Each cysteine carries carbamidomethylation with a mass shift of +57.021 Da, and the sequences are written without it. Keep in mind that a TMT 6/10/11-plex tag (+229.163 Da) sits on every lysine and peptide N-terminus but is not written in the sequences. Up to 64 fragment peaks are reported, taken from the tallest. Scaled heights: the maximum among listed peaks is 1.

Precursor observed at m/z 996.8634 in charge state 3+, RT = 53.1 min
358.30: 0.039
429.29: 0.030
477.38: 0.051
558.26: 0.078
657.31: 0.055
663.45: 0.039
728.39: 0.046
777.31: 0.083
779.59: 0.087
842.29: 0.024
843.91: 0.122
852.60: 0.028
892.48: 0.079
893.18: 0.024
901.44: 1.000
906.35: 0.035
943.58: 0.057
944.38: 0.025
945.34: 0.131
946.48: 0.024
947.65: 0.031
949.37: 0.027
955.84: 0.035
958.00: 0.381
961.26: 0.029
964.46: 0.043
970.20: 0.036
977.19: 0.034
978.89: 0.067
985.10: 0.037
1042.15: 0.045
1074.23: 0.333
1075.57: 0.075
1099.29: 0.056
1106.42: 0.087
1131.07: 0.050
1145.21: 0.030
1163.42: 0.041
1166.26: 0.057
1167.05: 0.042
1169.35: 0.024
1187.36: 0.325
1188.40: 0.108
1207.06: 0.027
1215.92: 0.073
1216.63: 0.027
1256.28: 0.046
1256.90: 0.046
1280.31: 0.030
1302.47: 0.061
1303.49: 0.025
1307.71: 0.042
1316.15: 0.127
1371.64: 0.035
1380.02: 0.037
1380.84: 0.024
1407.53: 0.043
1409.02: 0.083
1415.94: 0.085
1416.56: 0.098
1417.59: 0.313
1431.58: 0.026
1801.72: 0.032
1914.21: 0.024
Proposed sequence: QAEVANQETKEDLPAENGETK
Estimated confidence: secure
Chemical formula: C118[13C]12H213N30[15N]3O46
Calculated monoisotopic mass: 2987.5656 Da
Mass error: +0.9 ppm
Cleavages seen: 15 of 20
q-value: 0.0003
Protein's organism: Homo sapiens
Precursor neutral mass: 2987.568 Da
Order not fixed by the main ion series: A2-E3, T9-K10, G18-K21
Peaks accounted for:
901.44,b(12)++
958.00,b(13)++
1074.23,y(8)+ or y(15)++
1187.36,y(9)+
945.34,y(13)++
1316.15,y(20)++
843.91,b(11)++
1188.40,y(9)+ M+1
1106.42,b(16)++
779.59,b(10)++
777.31,y(5)+
558.26,b(3)+
1215.92,y(18)++
1302.47,y(10)+
1099.29,b(8)+
657.31,b(4)+
1131.07,y(16)++
728.39,b(5)+
1042.15,b(15)++
1163.42,b(17)++
970.20,b(7)+
906.35,y(6)+
977.19,y(7)+
1801.72,b(12)+
1207.06,y(18)-H2O++
1431.58,y(11)+
1303.49,y(10)+ M+1
842.29,b(6)+

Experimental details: Sample species: Homo sapiens. Cells and islets lysed, FASP digestion, TMT 11-plex labelling, offline basic pH reversed-phase fractionation into 12 fractions; nanoLC (Accucore C18, 2.5 h gradient) on Orbitrap Fusion with multi-notch SPS-MS3 quantification. Recorded for this sample: run type: fraction series; material: hiPSC-derived pancreatic endocrine cells and adult pancreatic islets (mixed in TMT pool); extract: basic pH reversed-phase peptide fraction. Protein cleavage by trypsin. The instrument in this experiment was Orbitrap Fusion; ions were fragmented by CID. Fragment tolerance: 0.5 m/z.